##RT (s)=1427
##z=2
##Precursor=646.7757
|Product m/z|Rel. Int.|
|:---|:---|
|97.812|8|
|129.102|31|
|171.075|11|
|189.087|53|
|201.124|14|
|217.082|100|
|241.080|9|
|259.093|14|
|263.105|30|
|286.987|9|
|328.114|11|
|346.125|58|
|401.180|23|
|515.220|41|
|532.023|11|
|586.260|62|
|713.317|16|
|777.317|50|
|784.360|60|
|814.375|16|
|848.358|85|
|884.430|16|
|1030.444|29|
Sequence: SEEVAGGREDPM[+15.9949] (probable)
PTMs: oxidation on M12; Molecular formula: C50H81N15O23S; Precursor mass error: +1.4 ppm; Explained intensity: 71%; Cleavages seen: 5 of 11; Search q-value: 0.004; Organism: Homo sapiens; Neutral mass: 1291.537 Da; Order not shown by the fragments: S1-E2, G6-D10, P11-M12
Peak assignments: 263.105: y2+ +PM[+15.9949], 777.317: y7+, 848.358: y8+ +A, 217.082: b2+ +SE, 346.125: b3+ +E, 1030.444: b10+, 713.317: y7-CH4SO+, 784.360: y8-CH4SO+, 328.114: b3-H2O+, 189.087: a2+, 241.080: internal-EE-H2O, 259.093: internal-EE, 401.180: internal-RED

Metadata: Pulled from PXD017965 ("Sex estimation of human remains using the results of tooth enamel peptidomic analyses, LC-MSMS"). Sampled organism(s): Homo sapiens. Enamel etched with 1.5 M HCl (three 4-min or one 10-min incubation), dried, desalted on SDB-XC StageTips; nanoLC on 50 cm C18 column, Q Exactive Plus, data-dependent HCD MS/MS. Conditions of this sample: material: tooth enamel (archaeological remains). The analysis was done without digesting the sample with a protease.